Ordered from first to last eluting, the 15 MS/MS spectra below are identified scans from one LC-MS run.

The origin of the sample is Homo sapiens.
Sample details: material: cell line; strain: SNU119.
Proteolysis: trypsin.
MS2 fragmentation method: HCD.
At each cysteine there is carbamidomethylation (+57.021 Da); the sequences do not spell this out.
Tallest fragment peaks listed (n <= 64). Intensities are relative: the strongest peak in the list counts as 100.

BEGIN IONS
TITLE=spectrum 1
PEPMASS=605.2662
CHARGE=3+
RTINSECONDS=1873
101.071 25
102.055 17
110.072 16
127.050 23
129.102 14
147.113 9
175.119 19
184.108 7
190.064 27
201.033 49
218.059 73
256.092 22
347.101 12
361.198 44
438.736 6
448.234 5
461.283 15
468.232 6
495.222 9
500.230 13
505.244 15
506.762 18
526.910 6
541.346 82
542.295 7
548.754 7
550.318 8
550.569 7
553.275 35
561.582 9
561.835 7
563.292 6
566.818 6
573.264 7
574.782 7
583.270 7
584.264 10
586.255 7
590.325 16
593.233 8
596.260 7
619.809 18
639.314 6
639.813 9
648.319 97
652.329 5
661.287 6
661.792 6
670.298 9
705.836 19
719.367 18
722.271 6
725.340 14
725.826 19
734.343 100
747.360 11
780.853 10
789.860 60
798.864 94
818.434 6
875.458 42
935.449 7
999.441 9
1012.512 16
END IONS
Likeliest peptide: GCEGDGPEHGVEEGTRK
Confidence in the match: 99%
Monoisotopic mass: 1812.7697 Da
Residues whose order the peaks leave open: P7-E8, G14-R16
Fragment assignments: 734.343 y14^2+; 648.319 y12^2+; 798.864 y15^2+; 218.059 b2; 789.860 y15-18^2+; 875.458 y8; 190.064 a2; 705.836 y13^2+; 725.826 y14-17^2+; 506.762 y9^2+; 719.367 y6; 619.809 y11^2+; 102.055 immonium E; 1012.512 y9; 590.325 y5; 110.072 immonium H; 461.283 y4; 129.102 y1-18; 725.340 y14-18^2+; 347.101 b3; 639.813 y12-18^2+ 13C; 147.113 y1; 586.255 y16^3+; 639.314 y12-18^2+; 818.434 y7

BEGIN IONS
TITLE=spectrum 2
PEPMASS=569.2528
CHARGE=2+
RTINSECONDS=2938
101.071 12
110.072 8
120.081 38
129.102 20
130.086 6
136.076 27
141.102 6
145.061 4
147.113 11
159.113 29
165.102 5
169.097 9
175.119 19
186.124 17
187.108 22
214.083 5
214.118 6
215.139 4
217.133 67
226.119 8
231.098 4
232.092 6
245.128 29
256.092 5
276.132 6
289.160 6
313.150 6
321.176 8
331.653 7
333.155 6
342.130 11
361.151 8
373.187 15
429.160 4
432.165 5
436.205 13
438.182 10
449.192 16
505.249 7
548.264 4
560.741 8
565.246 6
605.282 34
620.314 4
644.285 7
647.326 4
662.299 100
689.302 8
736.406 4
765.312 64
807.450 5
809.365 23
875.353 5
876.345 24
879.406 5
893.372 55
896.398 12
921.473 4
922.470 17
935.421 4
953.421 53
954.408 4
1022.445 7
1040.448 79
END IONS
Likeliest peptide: PFQCGVCNR
Confidence in the match: 99%
Monoisotopic mass: 1136.4855 Da
Residues whose order the peaks leave open: none
Fragment assignments: 1040.448 y8; 217.133 a2; 765.312 y6; 893.372 y7; 120.081 immonium F; 605.282 y5; 245.128 b2; 876.345 y7-17; 175.119 y1; 449.192 y3; 373.187 b3; 101.071 immonium Q; 689.302 b6; 560.741 precursor-17^2+; 276.132 int. FQ; 289.160 y2; 432.165 y3-17; 548.264 y4

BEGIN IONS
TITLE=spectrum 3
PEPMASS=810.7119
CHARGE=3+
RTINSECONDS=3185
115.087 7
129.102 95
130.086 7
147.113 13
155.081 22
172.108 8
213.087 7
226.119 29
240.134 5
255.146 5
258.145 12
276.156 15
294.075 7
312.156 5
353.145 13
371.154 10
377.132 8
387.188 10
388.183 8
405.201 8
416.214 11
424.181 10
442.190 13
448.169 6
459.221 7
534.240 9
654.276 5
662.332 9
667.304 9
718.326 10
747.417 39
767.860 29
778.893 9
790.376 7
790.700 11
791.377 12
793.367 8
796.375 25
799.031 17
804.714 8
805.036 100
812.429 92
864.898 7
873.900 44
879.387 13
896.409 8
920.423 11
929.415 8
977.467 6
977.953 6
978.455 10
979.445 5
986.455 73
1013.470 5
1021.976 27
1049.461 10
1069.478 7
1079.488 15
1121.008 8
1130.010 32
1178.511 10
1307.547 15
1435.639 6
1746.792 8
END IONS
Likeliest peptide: [Carbamyl]-KTDAPQPDVKEEEEEKEEEK
Confidence in the match: 99%
Monoisotopic mass: 2429.1082 Da
Residues whose order the peaks leave open: P5-Q6, P7-D8
Fragment assignments: 805.036 precursor-17^3+; 129.102 y1-18; 986.455 y16^2+; 873.900 y14^2+; 1130.010 y19^2+; 226.119 int. PQ; 767.860 y12^2+; 1021.976 y17^2+; 1079.488 y18^2+; 1307.547 y10; 276.156 y2; 442.190 b4-17; 879.387 b8-17; 147.113 y1; 258.145 y2-18; 791.377 y6; 920.423 y7; 978.455 b9-17; 1178.511 y9; 1049.461 y8; 371.154 b3-17; 718.326 y11^2+; 387.188 y3-18; 534.240 y4; 662.332 y5; 667.304 b6-17; 896.409 b8; 1121.008 y19-18^2+; 388.183 b3; 1746.792 y14; 804.714 precursor-18^3+; 929.415 y15-17^2+; 405.201 y3; 172.108 b1; 213.087 int. PD; 130.086 y1-17; 459.221 b4; 1069.478 b18-17^2+; 864.898 y14-18^2+; 977.467 b9-18; 1435.639 y11; 977.953 y16-17^2+; 255.146 b2-18; 1013.470 b17^2+; 312.156 int. PDV; 654.276 y10^2+

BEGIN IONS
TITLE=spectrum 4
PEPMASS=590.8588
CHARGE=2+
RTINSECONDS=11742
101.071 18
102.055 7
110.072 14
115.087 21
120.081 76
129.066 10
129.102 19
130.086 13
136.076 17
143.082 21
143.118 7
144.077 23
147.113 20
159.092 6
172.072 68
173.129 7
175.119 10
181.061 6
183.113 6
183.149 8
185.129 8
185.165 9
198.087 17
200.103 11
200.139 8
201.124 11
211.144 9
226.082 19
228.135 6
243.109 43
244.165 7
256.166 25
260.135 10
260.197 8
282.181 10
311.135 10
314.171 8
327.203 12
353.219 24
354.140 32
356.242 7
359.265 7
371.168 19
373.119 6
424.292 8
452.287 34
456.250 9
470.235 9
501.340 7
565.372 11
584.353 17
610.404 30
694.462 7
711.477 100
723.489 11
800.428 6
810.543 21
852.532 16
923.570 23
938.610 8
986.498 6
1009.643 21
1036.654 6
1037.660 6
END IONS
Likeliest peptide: [Carbamyl]-QAQVPLAAVIK
Confidence in the match: 99%
Monoisotopic mass: 1179.6976 Da
Residues whose order the peaks leave open: P5-L6
Fragment assignments: 711.477 y7; 172.072 b1; 243.109 b2; 452.287 int. PLAAV; 354.140 b3-17; 256.166 int. LAA; 353.219 int. PLAA; 144.077 a1; 1009.643 y10; 115.087 int. AA-28; 143.082 int. AA; 810.543 y8; 147.113 y1; 129.102 y1-18; 226.082 b2-17; 371.168 b3; 101.071 immonium Q; 130.086 y1-17; 200.103 int. AQ; 565.372 int. PLAAVI; 282.181 int. PLA; 470.235 b4; 211.144 int. PL; 938.610 y9; 183.149 int. PL-28; 200.139 int. QV-28; 185.129 int. LA; 260.197 y2; 501.340 y5; 356.242 y7^2+; 359.265 y3; 228.135 int. QV

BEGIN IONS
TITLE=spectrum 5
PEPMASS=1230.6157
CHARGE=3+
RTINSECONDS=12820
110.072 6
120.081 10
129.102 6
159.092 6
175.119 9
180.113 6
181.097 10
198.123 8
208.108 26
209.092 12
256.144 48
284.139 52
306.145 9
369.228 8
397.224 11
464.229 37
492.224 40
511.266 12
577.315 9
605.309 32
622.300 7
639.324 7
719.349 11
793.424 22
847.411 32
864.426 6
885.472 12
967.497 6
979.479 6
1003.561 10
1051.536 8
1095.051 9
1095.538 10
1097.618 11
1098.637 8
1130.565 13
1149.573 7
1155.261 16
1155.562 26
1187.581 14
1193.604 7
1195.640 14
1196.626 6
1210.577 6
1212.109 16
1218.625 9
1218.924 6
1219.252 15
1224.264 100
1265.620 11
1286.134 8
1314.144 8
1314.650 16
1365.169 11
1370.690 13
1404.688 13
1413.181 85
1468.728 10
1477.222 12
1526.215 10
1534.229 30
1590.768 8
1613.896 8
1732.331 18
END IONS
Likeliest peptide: QPPWLNQPTGFYASSSVQDFSRPPPQLVSTSNR as its M+1 isotope
Confidence in the match: 90%
Monoisotopic mass: 3687.8070 Da
Residues whose order the peaks leave open: P3-W4, P8-T9, G10-F11, S15-D19, F20-R22, P23-N32
Fragment assignments: 1224.264 precursor-18^3+; 1413.181 y26^2+; 284.139 int. PW; 256.144 int. PW-28; 492.224 b4-17; 847.411 b7-17; 605.309 b5-17; 1534.229 y28^2+; 208.108 b2-18; 793.424 y14^2+; 1732.331 y31^2+; 1314.650 y24^2+ 13C; 1212.109 y22^2+; 1195.640 y11; 1187.581 y32^3+; 1404.688 y26-17^2+; 1130.565 y21^2+; 209.092 b2-17; 1477.222 y27^2+; 511.266 int. PWLN; 397.224 int. PWL; 719.349 b6-17; 120.081 immonium F; 1468.728 y27-17^2+; 1095.051 y20^2+; 175.119 y1; 306.145 b3-17; 198.123 a2; 1590.768 y29^2+; 1314.144 y24^2+; 1051.536 y19^2+; 639.324 int. PWLNQ; 159.092 immonium W; 864.426 b7

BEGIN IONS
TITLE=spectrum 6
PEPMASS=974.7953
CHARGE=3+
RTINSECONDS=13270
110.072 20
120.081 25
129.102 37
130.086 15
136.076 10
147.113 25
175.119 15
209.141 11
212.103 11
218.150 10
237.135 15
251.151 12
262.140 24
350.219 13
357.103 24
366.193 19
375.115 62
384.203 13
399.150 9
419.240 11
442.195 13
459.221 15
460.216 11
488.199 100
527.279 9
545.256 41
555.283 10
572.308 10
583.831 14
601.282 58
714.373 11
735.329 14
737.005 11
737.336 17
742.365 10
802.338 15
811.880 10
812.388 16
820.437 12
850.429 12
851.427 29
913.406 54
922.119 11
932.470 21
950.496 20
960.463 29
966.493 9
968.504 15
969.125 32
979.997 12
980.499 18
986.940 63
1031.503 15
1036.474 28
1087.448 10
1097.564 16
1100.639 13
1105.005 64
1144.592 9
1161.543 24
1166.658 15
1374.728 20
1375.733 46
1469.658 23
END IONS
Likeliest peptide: [Carbamyl]-DSELLIHVFPCVPERPGMPCPGEDK
Confidence in the match: 99%
Monoisotopic mass: 2921.3510 Da
Residues whose order the peaks leave open: S2-E3, P10-V12, P13-R15, P16-M18, P19-C20, P21-E23
Fragment assignments: 488.199 b4; 1105.005 y19^2+; 986.940 y17^2+; 375.115 b3; 601.282 b5; 913.406 y16^2+; 545.256 y5; 129.102 y1-18; 851.427 b7; 1036.474 y18^2+; 120.081 immonium F; 147.113 y1; 357.103 b3-18; 262.140 y2; 1161.543 y20^2+; 1469.658 y13; 950.496 b8; 110.072 immonium H; 1097.564 b9; 130.086 y1-17; 237.135 int. HV; 802.338 y7; 735.329 y13^2+; 350.219 int. IHV; 384.203 int. HVF; 251.151 int. IH; 922.119 y24^3+; 714.373 b6; 209.141 int. HV-28; 1087.448 y10; 399.150 int. PGED

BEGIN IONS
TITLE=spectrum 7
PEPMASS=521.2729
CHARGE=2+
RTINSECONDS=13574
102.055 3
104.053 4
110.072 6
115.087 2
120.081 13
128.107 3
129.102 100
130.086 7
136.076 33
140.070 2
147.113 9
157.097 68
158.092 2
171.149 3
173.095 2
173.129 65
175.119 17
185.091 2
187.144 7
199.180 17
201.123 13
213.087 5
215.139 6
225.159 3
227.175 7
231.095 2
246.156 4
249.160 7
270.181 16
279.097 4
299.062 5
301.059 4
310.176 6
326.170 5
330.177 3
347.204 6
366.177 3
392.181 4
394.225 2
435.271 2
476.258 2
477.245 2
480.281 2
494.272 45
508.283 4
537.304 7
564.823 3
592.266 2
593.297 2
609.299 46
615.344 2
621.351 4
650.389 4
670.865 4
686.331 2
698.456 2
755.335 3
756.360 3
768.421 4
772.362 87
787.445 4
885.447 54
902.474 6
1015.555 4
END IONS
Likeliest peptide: [Carbamyl]-ILYDFTAR
Confidence in the match: 99%
Monoisotopic mass: 1040.5291 Da
Residues whose order the peaks leave open: none
Fragment assignments: 129.102 a1; 772.362 y6; 157.097 b1; 885.447 y7; 609.299 y5; 494.272 y4; 136.076 immonium Y; 175.119 y1; 270.181 b2; 120.081 immonium F; 347.204 y3; 392.181 int. LYD; 246.156 y2; 279.097 int. YD; 330.177 y3-17; 755.335 y6-17; 158.092 y1-17; 477.245 y4-17; 476.258 y4-18

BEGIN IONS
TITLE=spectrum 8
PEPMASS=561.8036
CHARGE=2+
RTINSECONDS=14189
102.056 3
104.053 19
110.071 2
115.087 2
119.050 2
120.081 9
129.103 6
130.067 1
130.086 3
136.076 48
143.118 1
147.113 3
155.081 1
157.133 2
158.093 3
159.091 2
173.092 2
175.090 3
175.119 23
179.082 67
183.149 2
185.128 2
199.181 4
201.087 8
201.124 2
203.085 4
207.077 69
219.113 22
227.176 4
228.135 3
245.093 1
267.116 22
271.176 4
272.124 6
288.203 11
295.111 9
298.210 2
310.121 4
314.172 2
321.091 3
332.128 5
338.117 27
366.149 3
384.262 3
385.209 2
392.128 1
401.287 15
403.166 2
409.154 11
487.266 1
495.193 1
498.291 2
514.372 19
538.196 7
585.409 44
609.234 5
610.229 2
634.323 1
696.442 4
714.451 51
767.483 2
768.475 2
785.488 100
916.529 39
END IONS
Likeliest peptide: [Carbamyl]-YMAEALLLR
Confidence in the match: 99%
Monoisotopic mass: 1121.5903 Da
Residues whose order the peaks leave open: none
Fragment assignments: 785.488 y7; 207.077 b1; 179.082 a1; 714.451 y6; 136.076 immonium Y; 585.409 y5; 916.529 y8; 338.117 b2; 175.119 y1; 104.053 immonium M; 514.372 y4; 401.287 y3; 288.203 y2; 409.154 b3; 201.087 int. AE; 538.196 b4; 272.124 int. AEA; 332.128 int. MAE; 609.234 b5; 310.121 a2; 199.181 int. LL-28; 271.176 y2-17; 203.085 int. MA; 227.176 int. LL; 696.442 y6-18; 175.090 int. MA-28; 102.056 immonium E; 384.262 y3-17; 158.093 y1-17; 385.209 int. AEAL; 767.483 y7-18; 185.128 int. AL; 298.210 int. ALL; 173.092 int. AE-28; 314.172 int. EAL; 157.133 int. AL-28; 403.166 int. MAEA

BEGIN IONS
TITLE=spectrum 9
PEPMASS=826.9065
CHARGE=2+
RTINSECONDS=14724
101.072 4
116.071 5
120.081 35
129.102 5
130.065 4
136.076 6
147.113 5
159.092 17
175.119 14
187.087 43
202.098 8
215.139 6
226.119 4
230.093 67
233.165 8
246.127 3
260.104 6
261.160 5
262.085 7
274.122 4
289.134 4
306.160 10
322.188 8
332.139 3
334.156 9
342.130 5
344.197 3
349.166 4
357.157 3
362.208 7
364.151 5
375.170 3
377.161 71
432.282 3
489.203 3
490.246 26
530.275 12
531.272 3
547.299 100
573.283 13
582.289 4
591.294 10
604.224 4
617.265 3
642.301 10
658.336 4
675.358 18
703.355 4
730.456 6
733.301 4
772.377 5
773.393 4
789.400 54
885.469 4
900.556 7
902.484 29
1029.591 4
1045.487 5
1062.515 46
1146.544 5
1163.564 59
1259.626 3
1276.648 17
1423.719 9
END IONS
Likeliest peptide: [Carbamyl]-WFLTCINQPQFR
Confidence in the match: 99%
Monoisotopic mass: 1651.7929 Da
Residues whose order the peaks leave open: P9-Q10
Fragment assignments: 547.299 y4; 377.161 b2; 230.093 b1; 1163.564 y9; 789.400 y6; 1062.515 y8; 120.081 immonium F; 902.484 y7; 490.246 b3; 675.358 y5; 1276.648 y10; 159.092 immonium W; 175.119 y1; 573.283 b4-18; 530.275 y4-17; 591.294 b4; 1423.719 y11; 202.098 a1; 233.165 int. FL-28; 322.188 y2; 362.208 int. FLT; 262.085 int. TC; 215.139 int. LT; 261.160 int. FL; 772.377 y6-17; 1146.544 y9-17; 1045.487 y8-17; 101.072 immonium Q; 703.355 y11-18^2+; 349.166 a2; 226.119 int. QP; 582.289 y9^2+; 274.122 int. CI; 658.336 y5-17; 357.157 int. LTC-18; 1259.626 y10-17; 344.197 int. FLT-18; 246.127 int. CI-28; 375.170 int. LTC

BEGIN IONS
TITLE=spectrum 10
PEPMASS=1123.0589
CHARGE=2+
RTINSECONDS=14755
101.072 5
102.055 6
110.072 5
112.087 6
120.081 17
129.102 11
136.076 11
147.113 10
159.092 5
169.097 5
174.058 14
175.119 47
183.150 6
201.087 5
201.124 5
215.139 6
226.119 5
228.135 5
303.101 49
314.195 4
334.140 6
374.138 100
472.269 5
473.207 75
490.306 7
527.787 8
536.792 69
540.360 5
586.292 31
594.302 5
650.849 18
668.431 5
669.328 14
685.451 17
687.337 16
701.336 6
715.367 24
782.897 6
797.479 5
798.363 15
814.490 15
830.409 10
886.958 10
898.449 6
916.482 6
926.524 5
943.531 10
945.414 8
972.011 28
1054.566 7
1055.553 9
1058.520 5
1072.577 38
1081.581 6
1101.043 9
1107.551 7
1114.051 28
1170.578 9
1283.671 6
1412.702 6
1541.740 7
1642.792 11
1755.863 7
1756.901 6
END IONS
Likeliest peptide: [Acetyl]-MEAVLTEELDEEEQLLRR
Confidence in the match: 99%
Monoisotopic mass: 2244.0944 Da
Residues whose order the peaks leave open: Q14-R17
Fragment assignments: 374.138 b3; 473.207 b4; 303.101 b2; 175.119 y1; 1072.577 y8; 586.292 b5; 1114.051 precursor-18^2+; 972.011 y16^2+; 715.367 y11^2+; 650.849 y10^2+; 685.451 y5; 687.337 b6; 814.490 y6; 798.363 b7-18; 174.058 b1; 669.328 b6-18; 1642.792 y13-17; 943.531 y7; 830.409 y13^2+; 886.958 y14^2+; 1170.578 y9-17; 1055.553 y8-17; 945.414 b8; 1755.863 y14-17; 1054.566 y8-18; 1541.740 y12-17; 102.055 immonium E; 215.139 int. LT; 1283.671 y10-17; 1412.702 y11-17; 112.087 immonium R-17; 540.360 y4-17; 594.302 y9^2+; 201.087 int. EA; 1058.520 b9; 101.072 immonium Q; 314.195 y2-17

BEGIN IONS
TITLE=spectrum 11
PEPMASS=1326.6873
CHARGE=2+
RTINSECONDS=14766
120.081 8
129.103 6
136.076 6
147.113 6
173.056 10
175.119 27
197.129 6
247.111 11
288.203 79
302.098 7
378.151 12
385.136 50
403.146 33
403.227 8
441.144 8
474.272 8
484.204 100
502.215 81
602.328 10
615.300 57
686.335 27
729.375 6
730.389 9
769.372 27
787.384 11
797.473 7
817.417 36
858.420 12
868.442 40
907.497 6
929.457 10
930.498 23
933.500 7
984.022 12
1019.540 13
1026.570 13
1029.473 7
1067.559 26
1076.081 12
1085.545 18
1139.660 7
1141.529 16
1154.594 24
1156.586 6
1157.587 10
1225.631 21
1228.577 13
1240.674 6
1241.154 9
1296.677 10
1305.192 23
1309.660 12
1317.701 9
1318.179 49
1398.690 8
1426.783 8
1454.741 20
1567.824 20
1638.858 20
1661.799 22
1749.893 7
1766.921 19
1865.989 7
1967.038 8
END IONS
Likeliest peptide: [Carbamyl]-EETVLATVQALQTASHLSQQADLR
Confidence in the match: 99%
Monoisotopic mass: 2651.3515 Da
Residues whose order the peaks leave open: Q12-T13
Fragment assignments: 484.204 b4-18; 502.215 b4; 288.203 y2; 615.300 b5; 385.136 b3-18; 1318.179 precursor-17^2+; 868.442 b8-18; 817.417 y7; 403.146 b3; 686.335 b6; 175.119 y1; 769.372 b7-18; 1067.559 y9; 1154.594 y10; 930.498 y8; 1225.631 y11; 1638.858 y15; 1567.824 y14; 1454.741 y13; 1766.921 y16; 1085.545 b10; 1019.540 y19^2+; 984.022 y18^2+; 1076.081 y20^2+; 1309.660 b12-17; 787.384 b7; 602.328 y5; 173.056 b1; 730.389 y6; 403.227 y3; 1967.038 y18; 474.272 y4; 1865.989 y17; 933.500 y17^2+; 302.098 b2; 1749.893 y16-17; 1240.674 y23^2+

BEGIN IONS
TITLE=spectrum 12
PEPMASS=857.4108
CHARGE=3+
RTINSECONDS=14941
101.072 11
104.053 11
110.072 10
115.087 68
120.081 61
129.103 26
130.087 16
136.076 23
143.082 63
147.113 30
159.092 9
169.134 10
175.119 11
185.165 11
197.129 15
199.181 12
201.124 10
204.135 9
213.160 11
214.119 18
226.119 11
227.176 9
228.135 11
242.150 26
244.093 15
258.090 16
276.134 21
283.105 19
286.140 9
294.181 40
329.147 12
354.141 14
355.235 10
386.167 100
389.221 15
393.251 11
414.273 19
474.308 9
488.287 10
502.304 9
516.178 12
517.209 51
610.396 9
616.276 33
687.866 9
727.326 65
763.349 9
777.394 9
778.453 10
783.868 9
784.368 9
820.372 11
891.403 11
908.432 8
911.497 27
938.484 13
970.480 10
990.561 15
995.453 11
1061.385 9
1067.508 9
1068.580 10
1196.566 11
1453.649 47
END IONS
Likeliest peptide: [Carbamyl]-VADGMVFGALLPCEECSGQLVFK
Confidence in the match: 99%
Monoisotopic mass: 2569.2015 Da
Residues whose order the peaks leave open: P12-C13, S17-L20
Fragment assignments: 386.167 b4; 115.087 a1; 727.326 y12^2+; 143.082 b1; 120.081 immonium F; 517.209 b5; 1453.649 y12; 294.181 y2; 616.276 b6; 147.113 y1; 129.103 y1-18; 242.150 int. QL; 276.134 int. FGA; 214.119 b2; 130.087 y1-17; 258.090 int. PC; 197.129 y3^2+; 389.221 int. FGAL; 244.093 int. ADG; 938.484 y8; 199.181 int. LL-28; 329.147 b3; 516.178 int. PCEE; 213.160 int. LV; 1196.566 y10; 185.165 int. LV-28; 393.251 y3; 891.403 b9; 101.072 immonium Q; 820.372 b8; 104.053 immonium M; 488.287 int. QLVF; 355.235 int. GALL; 778.453 y7; 784.368 y13^2+ 13C; 227.176 int. LL; 783.868 y13^2+; 763.349 b7

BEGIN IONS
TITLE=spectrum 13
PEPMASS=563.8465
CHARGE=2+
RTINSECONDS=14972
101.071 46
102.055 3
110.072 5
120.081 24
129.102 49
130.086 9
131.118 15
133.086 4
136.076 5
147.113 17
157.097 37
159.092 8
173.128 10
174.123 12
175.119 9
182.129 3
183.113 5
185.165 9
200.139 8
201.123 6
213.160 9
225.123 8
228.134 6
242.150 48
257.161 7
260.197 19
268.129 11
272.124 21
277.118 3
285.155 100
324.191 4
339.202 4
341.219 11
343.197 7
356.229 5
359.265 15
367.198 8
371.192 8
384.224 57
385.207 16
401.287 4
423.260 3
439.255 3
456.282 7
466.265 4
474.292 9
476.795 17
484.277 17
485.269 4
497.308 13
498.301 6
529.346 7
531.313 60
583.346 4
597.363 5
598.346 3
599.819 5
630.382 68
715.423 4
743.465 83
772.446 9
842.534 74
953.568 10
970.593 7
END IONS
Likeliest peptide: [Carbamyl]-LQVLVGDVLK
Confidence in the match: 99%
Monoisotopic mass: 1125.6758 Da
Residues whose order the peaks leave open: none
Fragment assignments: 285.155 b2; 743.465 y7; 842.534 y8; 630.382 y6; 531.313 y5; 384.224 b3; 129.102 a1; 101.071 immonium Q; 157.097 b1; 272.124 int. VGD; 260.197 y2; 476.795 y9-18^2+; 147.113 y1; 385.207 int. LVGD; 359.265 y3; 497.308 b4; 341.219 int. QVL; 268.129 b2-17; 953.568 y9-17; 213.160 int. VL; 474.292 y4; 185.165 int. VL-28; 130.086 y1-17; 200.139 int. QV-28; 371.192 int. VGDV; 367.198 b3-17; 257.161 a2; 970.593 y9; 456.282 y4-18; 228.134 int. QV; 356.229 a3

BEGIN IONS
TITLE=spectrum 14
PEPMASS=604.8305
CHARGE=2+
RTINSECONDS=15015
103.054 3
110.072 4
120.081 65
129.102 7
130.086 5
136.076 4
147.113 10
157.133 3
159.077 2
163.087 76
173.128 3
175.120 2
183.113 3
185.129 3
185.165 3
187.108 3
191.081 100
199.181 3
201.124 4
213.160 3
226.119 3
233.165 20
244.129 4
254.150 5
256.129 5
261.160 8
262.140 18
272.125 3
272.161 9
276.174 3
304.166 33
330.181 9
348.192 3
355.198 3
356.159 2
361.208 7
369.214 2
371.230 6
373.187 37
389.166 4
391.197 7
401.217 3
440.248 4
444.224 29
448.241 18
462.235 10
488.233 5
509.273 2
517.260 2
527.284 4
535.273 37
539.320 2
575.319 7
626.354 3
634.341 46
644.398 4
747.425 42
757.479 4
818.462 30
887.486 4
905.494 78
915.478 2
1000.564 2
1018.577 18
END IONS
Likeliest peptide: [Carbamyl]-FLSAIVSSVDK
Confidence in the match: 99%
Monoisotopic mass: 1207.6449 Da
Residues whose order the peaks leave open: none
Fragment assignments: 191.081 b1; 905.494 y9; 163.087 a1; 120.081 immonium F; 634.341 y6; 747.425 y7; 535.273 y5; 373.187 b3-18; 304.166 b2; 818.462 y8; 444.224 b4-18; 1018.577 y10; 262.140 y2; 448.241 y4; 147.113 y1; 462.235 b4; 272.161 int. LSA; 361.208 y3; 391.197 b3; 129.102 y1-18; 575.319 b5; 371.230 int. SAIV; 254.150 int. LSA-18; 130.086 y1-17; 201.124 int. LS; 389.166 int. SSVD; 887.486 y9-18; 244.129 y2-18; 185.129 int. AI; 185.165 int. IV-28; 276.174 a2; 401.217 y8-17^2+; 173.128 int. LS-28; 187.108 int. VS; 213.160 int. IV; 183.113 int. LS-18; 157.133 int. AI-28; 1000.564 y10-18; 517.260 y5-18; 159.077 int. SA

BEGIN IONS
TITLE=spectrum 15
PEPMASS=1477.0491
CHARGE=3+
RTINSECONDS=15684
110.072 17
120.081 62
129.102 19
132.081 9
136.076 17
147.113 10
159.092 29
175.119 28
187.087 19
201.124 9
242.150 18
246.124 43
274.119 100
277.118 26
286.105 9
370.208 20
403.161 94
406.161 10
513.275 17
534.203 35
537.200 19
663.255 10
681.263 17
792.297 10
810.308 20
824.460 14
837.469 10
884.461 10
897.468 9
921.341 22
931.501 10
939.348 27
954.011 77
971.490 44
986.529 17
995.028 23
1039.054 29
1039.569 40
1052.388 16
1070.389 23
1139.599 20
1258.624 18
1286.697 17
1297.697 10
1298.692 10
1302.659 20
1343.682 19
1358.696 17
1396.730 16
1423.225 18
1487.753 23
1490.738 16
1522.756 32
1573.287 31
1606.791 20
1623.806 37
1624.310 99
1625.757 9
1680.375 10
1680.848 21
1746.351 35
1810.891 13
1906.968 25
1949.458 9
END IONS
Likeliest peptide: SWEMFEEMITTAEEFYQSLGIPYHIVNIVSGSLNHAASK
Confidence in the match: 90%
Monoisotopic mass: 4428.1083 Da
Residues whose order the peaks leave open: S1-W2, A12-L19, G20-I21, P22-I25, N27-V29, G31-N34, H35-S38
Fragment assignments: 274.119 b2; 1624.310 y30^2+ 13C; 403.161 b3; 954.011 y18^2+; 120.081 immonium F; 971.490 y10; 246.124 a2; 1623.806 y30^2+; 534.203 b4; 1522.756 y28^2+; 1573.287 y29^2+; 159.092 immonium W; 1039.054 y20^2+; 939.348 b7; 277.118 int. FE; 1906.968 y18; 1070.389 b8; 921.341 b7-18; 810.308 b6; 129.102 y1-18; 537.200 int. EMFE; 136.076 immonium Y; 513.275 y5; 681.263 b5; 110.072 immonium H; 1052.388 b8-18; 1396.730 y14; 663.255 b5-18; 1680.375 y31^2+; 884.461 y9; 147.113 y1; 1298.692 y13 13C; 406.161 int. FEE; 1297.697 y13; 792.297 b6-18; 201.124 int. SL